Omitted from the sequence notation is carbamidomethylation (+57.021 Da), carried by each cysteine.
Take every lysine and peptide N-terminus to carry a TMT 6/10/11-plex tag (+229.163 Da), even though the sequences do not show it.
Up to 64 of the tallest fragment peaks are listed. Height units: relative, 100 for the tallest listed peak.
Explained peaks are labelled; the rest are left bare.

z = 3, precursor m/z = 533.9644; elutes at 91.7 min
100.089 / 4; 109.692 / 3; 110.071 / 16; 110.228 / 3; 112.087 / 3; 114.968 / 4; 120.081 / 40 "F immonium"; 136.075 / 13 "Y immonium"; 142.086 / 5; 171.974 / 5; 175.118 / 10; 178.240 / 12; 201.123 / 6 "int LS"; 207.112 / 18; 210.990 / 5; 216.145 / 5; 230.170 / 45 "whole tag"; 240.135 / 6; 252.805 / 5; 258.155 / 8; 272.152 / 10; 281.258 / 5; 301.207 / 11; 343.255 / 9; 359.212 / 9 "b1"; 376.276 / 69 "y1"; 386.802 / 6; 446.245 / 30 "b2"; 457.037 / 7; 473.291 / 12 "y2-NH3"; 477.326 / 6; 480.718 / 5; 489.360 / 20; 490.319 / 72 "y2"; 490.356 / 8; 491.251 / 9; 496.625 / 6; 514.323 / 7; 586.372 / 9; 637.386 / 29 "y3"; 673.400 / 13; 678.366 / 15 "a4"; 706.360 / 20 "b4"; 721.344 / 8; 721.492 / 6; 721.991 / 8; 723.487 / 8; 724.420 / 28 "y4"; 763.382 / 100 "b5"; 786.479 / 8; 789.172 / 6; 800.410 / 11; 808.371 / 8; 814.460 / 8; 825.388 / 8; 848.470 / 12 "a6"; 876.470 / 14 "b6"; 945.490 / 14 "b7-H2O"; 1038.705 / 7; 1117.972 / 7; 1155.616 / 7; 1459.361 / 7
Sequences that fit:
#1 ESPYGLSFNK | 0.99
Calculated monoisotopic mass: 1598.8710 Da
Precursor mass error: +0.2 ppm
Intensity explained: 60%
Backbone bonds with an ion: 8 of 9
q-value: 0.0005
Organism: Felis catus
Precursor neutral mass: 1598.871 Da
Order not shown by the fragments: P3-Y4
Likely also present: AVNTQALSGAGILR/3 at m/z 533.98, with y1 175.118, b3 514.323, y7 673.400, y8 786.479, b6 814.460

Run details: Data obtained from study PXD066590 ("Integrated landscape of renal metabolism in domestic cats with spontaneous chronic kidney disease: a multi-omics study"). Biological source: Felis catus. Recorded for this sample: material: kidney medulla. The proteins were cleaved with trypsin. Instrument = Orbitrap Fusion Lumos.